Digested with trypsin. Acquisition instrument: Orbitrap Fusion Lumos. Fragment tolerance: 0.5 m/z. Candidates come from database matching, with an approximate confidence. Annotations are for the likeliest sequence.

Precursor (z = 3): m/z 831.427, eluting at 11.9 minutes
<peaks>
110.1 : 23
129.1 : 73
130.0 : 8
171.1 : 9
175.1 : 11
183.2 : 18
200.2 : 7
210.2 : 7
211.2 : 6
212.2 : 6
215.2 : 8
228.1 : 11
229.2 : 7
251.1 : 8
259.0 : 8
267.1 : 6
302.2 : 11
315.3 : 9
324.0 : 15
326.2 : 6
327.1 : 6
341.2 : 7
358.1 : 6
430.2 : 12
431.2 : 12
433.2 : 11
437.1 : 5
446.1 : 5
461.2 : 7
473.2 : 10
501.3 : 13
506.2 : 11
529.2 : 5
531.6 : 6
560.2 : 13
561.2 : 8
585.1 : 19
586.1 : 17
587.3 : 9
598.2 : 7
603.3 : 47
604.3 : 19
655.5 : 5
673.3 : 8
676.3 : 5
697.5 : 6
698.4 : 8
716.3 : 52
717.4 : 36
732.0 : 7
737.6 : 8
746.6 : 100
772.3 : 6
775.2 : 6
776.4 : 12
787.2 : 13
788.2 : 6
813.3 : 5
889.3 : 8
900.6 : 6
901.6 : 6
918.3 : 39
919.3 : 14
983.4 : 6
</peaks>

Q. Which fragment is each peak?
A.
m/z 175.1: y1
m/z 506.2: y4
m/z 603.3: y5
m/z 302.2: y5^2
m/z 716.3: y6
m/z 918.3: y8
m/z 433.2: y11^3
m/z 746.6: y13^2
m/z 228.1: b2
m/z 315.3: b3
m/z 430.2: b4
m/z 529.2: b5
m/z 787.2: b7
m/z 598.2: b11^2
m/z 737.6: y13-H2O^2
m/z 210.2: b2-H2O
m/z 983.4: b9-H2O
m/z 501.3: b9^2 or a5
m/z 110.1: immonium H
m/z 604.3: y5+i
m/z 788.2: b7+i
m/z 919.3: y8+i

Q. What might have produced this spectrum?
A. KVSDVEELTPPEHLSDLPPFSR, probability 99%

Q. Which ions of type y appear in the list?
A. y1, y4, y5, y6, y8, y11 and y13.

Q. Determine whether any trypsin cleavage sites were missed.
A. 1, C-terminal to K1.

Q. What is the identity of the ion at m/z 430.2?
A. That peak, m/z 430.2, is b4: the first 4 residues (KVSD), charge 1+.